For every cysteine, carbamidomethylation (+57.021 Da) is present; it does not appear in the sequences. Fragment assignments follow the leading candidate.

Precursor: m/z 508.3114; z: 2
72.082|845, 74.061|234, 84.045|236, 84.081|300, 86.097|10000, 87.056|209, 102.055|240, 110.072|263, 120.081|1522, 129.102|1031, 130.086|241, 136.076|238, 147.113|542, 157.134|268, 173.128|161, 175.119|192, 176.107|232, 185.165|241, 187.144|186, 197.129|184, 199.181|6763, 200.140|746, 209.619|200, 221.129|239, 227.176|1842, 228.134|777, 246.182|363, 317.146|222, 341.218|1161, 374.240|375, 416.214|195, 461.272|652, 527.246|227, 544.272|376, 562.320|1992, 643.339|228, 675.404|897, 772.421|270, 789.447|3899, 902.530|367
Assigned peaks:
immonium V	72.082
immonium T	74.061
immonium K-17	84.081
immonium L/I	86.097
immonium N	87.056
y_1-18	129.102
y_1-17	130.086
y_1	147.113
a_2	199.181
int IN-28	200.140
b_2	227.176
int IN	228.134
y_2	246.182
int TSGA	317.146
b_3	341.218
y_4	374.240
int NITS	416.214
y_5	461.272
y_6	562.320
y_7	675.404
y_8-17	772.421
y_8	789.447
y_9	902.530
Matches:
1) IINITSGAVK	99%
PTMs: none
Molecular formula: C45H82N12O14
Error: +0.9 ppm
Bond coverage: 8 of 9
Protein's organism: Cupriavidus necator
Residues the ladder does not order: G7-A8

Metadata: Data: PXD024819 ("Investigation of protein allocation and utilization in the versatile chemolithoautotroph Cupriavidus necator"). The sample was taken from Cupriavidus necator H16. The sample: strain: H16 (DSM 428); genome: GCA_000009285.2; material: whole cells; setting: chemostat steady state; medium: minimal medium, ammonium limitation (fructose carbon source); dilution rate: 0.25 per hour. The proteins had been digested by trypsin. Acquisition: HCD on Q Exactive HF.